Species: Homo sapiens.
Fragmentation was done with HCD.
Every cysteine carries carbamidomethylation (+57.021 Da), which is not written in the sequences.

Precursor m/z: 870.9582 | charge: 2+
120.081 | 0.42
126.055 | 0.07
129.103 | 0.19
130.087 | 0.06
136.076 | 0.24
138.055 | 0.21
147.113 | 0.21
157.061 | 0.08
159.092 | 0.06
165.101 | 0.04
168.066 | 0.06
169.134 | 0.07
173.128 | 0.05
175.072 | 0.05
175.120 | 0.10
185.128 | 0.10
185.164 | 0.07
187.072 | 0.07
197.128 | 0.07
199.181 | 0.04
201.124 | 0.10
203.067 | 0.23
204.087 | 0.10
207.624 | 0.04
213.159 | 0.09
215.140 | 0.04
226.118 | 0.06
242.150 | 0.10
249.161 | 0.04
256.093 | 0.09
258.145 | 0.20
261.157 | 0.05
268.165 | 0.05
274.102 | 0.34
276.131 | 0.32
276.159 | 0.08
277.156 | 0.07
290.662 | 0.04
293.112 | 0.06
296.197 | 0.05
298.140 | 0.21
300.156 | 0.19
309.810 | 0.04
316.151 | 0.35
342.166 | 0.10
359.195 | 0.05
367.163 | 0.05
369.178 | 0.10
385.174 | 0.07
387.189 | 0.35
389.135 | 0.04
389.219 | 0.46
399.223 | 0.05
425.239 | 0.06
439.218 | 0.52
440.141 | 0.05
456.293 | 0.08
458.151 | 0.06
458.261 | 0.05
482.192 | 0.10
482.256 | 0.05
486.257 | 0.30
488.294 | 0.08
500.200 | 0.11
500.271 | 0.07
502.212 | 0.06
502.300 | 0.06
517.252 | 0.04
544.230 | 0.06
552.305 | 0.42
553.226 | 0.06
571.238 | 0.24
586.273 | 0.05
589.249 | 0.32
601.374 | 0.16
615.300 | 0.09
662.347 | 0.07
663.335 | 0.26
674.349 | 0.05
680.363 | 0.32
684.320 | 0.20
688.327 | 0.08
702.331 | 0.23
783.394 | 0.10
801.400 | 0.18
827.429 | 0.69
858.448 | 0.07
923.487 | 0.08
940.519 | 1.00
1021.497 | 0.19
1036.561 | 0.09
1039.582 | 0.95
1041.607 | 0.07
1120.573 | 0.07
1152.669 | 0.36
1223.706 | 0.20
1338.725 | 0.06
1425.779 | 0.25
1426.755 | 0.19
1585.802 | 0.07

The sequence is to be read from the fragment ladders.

At charge 2+, a precursor m/z of 870.9582 gives a neutral mass of 1739.902 Da.

The y ions, taken from the C-terminus, build up from water plus a proton (19.018):
y1 147.113: +128.095 = K
y2 276.159: +129.046 = E
y3 439.218: +163.059 = Y
y4 552.305: +113.087 = L/I
y5 680.363: +128.058 = Q
y6 827.429: +147.066 = F
y7 940.519: +113.090 = L/I
y8 1039.582: +99.063 = V
y9 1152.669: +113.087 = L/I
y10 1223.706: +71.037 = A
y11 1338.725: +115.019 = D
Between the last y ion and the whole peptide (MH+): 402.18 = a gap (residues unknown)

b series, reading in from the N-terminus, initial value a proton (1.007):
b2 203.067: +202.060 = possibly A + M, or D + S
b3 316.151: +113.084 = L/I
b? 589.249: +273.098 = possibly C(+57.02) + L/I, or S + W
b? 702.331: +113.082 = L/I
b? 801.400: +99.069 = V

The complement of y 1338.725 lies 87.04 from b 316.151: S

What the steps support is <202.060>LSDALVLFQLYEK; they leave the rest open. Any L could be I.

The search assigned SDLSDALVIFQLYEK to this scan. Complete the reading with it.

202.060 = SD (calculated 202.059)
The whole peptide comes to 1739.898 Da, against 1739.902 measured.

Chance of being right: 0.99
What each peak is: y7 at 940.519, y8 at 1039.582, y6 at 827.429, y3 at 439.218, internal IFQ at 389.219, y4 at 552.305, F immonium at 120.081, y9 at 1152.669, b3 at 316.151, internal LSDA at 387.189, internal SDA at 274.102, y5 at 680.363, b6 at 589.249, y5-NH3 at 663.335, y12 at 1425.779, Y immonium at 136.076, b6-H2O at 571.238, b7 at 702.331, b2 at 203.067, b3-H2O at 298.140, y1 at 147.113, b7-H2O at 684.320, y2-H2O at 258.145, y10 at 1223.706, y1-H2O at 129.103, internal DAL at 300.156, b8 at 801.400, b5-H2O at 500.200, internal LS at 201.124, internal QL at 242.150, b8-H2O at 783.394, internal AL at 185.128, internal SDA-H2O at 256.093, internal LV at 213.159, y2 at 276.159, y7-NH3 at 923.487, internal LV-CO at 185.164, b4-H2O at 385.174, internal LY at 277.156, y5-H2O at 662.347, internal DA at 187.072, internal YE at 293.112, y1-NH3 at 130.087, y11 at 1338.725, internal IFQL at 502.300, a2 at 175.072, internal DALV at 399.223, internal LS-CO at 173.128, internal LY-CO at 249.161